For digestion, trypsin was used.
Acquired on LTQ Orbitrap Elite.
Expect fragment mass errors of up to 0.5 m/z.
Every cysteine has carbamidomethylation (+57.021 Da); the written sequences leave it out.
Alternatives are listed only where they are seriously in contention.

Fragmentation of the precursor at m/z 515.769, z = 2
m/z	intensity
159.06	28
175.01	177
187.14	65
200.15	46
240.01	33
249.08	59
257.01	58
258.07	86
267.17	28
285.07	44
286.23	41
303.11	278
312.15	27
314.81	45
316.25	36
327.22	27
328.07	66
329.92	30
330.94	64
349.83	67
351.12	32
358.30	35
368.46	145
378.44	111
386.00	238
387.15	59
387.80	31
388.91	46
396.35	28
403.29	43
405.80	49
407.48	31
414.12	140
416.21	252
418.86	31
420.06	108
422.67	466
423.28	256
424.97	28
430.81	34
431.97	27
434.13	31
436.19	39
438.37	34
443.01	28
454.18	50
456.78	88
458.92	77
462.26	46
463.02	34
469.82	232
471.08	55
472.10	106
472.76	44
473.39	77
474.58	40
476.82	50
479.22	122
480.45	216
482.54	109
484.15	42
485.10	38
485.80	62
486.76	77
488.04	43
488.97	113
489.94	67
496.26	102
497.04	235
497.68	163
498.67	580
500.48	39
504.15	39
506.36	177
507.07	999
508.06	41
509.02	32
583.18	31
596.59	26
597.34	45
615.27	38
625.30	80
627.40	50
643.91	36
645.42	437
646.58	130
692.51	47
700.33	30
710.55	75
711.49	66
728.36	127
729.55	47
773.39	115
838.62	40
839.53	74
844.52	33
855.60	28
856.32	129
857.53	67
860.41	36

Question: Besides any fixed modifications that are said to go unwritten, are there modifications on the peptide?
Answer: No, there is none to report.

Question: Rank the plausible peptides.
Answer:
* ADAQQTLQR 99%

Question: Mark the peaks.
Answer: 159.06 a2, 175.01 y1, 240.01 b3-H2O, 258.07 b3, 285.07 y2-H2O, 303.11 y2, 386.00 b4, 416.21 y3, 422.67 y7(2+), 480.45 y8(2+), 496.26 b5-H2O, 507.07 precursor-H2O(2+), 615.27 b6, 645.42 y5, 646.58 y5 iso1, 728.36 b7, 729.55 b7 iso1, 773.39 y6, 856.32 b8

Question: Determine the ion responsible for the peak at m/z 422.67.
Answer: The ion y7(2+) gives the peak at m/z 422.67; it corresponds to the last 7 residues (AQQTLQR), charge 2+.

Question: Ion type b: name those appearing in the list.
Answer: b3, b4, b6, b7 and b8.